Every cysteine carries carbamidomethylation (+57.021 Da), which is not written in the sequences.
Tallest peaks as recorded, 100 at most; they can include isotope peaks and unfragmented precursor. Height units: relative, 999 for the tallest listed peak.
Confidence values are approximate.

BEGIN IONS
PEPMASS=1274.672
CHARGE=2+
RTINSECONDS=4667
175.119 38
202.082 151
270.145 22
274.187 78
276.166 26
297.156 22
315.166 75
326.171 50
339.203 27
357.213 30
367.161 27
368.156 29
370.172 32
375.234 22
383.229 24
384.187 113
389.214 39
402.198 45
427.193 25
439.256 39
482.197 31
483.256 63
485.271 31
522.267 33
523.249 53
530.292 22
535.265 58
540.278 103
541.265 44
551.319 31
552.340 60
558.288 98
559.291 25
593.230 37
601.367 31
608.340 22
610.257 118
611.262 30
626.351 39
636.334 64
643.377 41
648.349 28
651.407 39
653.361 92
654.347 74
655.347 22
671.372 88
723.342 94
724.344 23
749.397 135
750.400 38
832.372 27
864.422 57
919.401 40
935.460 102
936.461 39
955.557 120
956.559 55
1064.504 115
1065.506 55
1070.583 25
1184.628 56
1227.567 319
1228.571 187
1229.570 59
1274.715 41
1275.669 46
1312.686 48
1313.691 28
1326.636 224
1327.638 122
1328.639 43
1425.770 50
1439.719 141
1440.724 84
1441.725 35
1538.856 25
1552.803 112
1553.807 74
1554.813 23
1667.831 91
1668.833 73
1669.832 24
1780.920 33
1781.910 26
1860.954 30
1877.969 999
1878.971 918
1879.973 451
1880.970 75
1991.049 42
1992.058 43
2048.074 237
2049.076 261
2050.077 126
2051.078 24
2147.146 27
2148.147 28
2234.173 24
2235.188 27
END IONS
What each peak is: y1 = 175.119, b2 = 202.082, y2 = 276.166, b3-H2O = 297.156, b3 = 315.166, internal PLD = 326.171, internal ISVG = 357.213, y3 = 375.234, b4-H2O = 384.187, b4 = 402.198, internal LPLD = 439.256, b5-H2O = 483.256, a6 = 530.292, y4 = 535.265, b6-H2O = 540.278, b6-NH3 = 541.265, internal PLDLL = 552.340, b6 = 558.288, b6 M+1 = 559.291, a7 = 643.377, y5 = 648.349, internal PLDLLV = 651.407, b7-H2O = 653.361, b7-NH3 = 654.347, b7-NH3 M+1 = 655.347, b7 = 671.372, y6 = 749.397, y6 M+1 = 750.400, y7 = 864.422, y8 = 935.460, y8 M+1 = 936.461, y9 = 1064.504, y9 M+1 = 1065.506, y10 = 1227.567, y10 M+1 = 1228.571, y10 M+2 = 1229.570, y11 = 1326.636, y11 M+1 = 1327.638, y11 M+2 = 1328.639, y12 = 1439.719, y12 M+1 = 1440.724, y12 M+2 = 1441.725, y13 = 1552.803, y13 M+1 = 1553.807, y13 M+2 = 1554.813, y14 = 1667.831, y14 M+1 = 1668.833, y14 M+2 = 1669.832, y15 = 1780.920, y15 M+1 = 1781.910, y16-NH3 = 1860.954, y16 = 1877.969, y16 M+1 = 1878.971, y16 M+2 = 1879.973, y16 M+3 = 1880.970, y17 = 1991.049, y17 M+1 = 1992.058, y18 = 2048.074, y18 M+1 = 2049.076, y18 M+2 = 2050.077, y18 M+3 = 2051.078, y19 = 2147.146, y19 M+1 = 2148.147, y20 = 2234.173, y20 M+1 = 2235.188
Assignment: SNISVGLPLDLLVYEADTLCVTR
Assignment confidence: 99%
Modifications: only the fixed ones | Formula: C112H186N28O37S | Monoisotopic mass: 2547.3254 Da | Backbone bonds with an ion: 21 of 22 | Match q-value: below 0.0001

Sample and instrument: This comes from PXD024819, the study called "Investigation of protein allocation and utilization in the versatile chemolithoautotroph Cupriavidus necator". Sampled organism(s): Cupriavidus necator H16. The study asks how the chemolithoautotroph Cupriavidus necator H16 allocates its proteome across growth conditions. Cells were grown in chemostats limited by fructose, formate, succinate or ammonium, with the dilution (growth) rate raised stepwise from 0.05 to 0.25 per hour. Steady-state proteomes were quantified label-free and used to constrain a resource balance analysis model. Sample details: strain: H16 (DSM 428); genome: GCA_000009285.2; material: whole cells; setting: chemostat steady state; medium: minimal medium, ammonium limitation (fructose carbon source); dilution rate: 0.25 per hour. Digestion was done with trypsin. Instrument: Q Exactive HF, HCD.